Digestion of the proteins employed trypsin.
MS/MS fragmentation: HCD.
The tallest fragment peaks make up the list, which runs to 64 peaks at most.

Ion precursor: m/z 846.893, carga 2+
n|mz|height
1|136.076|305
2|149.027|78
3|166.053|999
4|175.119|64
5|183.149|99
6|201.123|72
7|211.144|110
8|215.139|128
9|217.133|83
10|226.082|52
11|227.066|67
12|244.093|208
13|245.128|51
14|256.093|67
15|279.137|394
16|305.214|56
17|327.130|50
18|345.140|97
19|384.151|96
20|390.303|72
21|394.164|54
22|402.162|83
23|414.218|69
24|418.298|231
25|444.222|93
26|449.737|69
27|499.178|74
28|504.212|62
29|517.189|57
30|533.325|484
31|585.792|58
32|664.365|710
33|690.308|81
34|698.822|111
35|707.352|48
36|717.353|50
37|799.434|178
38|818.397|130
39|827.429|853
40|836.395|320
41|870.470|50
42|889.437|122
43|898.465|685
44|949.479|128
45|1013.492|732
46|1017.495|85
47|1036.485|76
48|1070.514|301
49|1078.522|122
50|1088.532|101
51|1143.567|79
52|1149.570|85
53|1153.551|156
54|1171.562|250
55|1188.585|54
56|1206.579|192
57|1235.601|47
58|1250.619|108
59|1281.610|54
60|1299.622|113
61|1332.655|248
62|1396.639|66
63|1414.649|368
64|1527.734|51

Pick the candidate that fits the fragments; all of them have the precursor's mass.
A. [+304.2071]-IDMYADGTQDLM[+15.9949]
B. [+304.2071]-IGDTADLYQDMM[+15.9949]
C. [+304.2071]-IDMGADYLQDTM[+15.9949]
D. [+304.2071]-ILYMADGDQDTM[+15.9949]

Best fit: A
The matched b and y ions number 14 for A, 3 for B, 6 for C and 3 for D.

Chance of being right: 99%
Explained peaks:
- 166.053: y1
- 279.137: y2
- 394.164: y3
- 418.298: b1
- 533.325: b2
- 664.365: b3
- 827.429: b4
- 898.465: b5
- 1013.492: b6
- 1070.514: b7
- 1171.562: b8
- 1299.622: b9
- 1414.649: b10
- 1527.734: b11
- 215.139: y2-CH4SO
- 504.212: y4-H2O
- 1153.551: b8-H2O
- 1281.610: b9-H2O
- 1396.639: b10-H2O
- 390.303: a1
- 799.434: a4
- 870.470: a5
- 1143.567: a8
- 244.093: internal QD
- 327.130: internal TQD-H2O
- 345.140: internal TQD
- 402.162: internal DGTQ
- 136.076: imm. Y
- 305.214: tag ion